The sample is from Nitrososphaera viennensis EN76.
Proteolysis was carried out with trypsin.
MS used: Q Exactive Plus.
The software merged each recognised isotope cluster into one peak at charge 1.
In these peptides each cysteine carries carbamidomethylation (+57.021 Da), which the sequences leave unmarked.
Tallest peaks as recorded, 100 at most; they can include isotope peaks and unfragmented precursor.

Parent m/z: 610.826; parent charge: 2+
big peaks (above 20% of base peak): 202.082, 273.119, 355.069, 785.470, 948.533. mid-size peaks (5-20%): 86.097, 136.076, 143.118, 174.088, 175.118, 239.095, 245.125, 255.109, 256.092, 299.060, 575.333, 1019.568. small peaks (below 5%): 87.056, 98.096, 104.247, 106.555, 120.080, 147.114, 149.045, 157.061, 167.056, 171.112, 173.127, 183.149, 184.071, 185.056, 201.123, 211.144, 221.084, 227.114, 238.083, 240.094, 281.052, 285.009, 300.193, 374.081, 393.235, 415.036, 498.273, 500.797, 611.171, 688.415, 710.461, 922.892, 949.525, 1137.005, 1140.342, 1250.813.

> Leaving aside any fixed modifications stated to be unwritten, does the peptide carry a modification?
No, there is none to report.

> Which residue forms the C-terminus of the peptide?
Arginine, symbol R.

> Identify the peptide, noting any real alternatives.
#1 NSAYPLGMVLR [near certain, 99%]

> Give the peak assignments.
175.118  y1
575.333  y5
688.415  y6
785.470  y7
393.235  y7^2+
948.533  y8
1019.568  y9
202.082  b2
273.119  b3
184.071  b2-H2O
185.056  b2-NH3
255.109  b3-H2O
256.092  b3-NH3
87.056  a1
174.088  a2
245.125  a3
143.118  internal LG-CO
171.112  internal LG
183.149  internal PL-CO
211.144  internal PL
498.273  internal PLGMV
86.097  L/I immonium
136.076  Y immonium

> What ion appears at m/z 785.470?
m/z 785.470 = y7; the last 7 residues (PLGMVLR), charge 1+.

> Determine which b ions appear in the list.
b2 and b3.

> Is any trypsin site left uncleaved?
None were missed.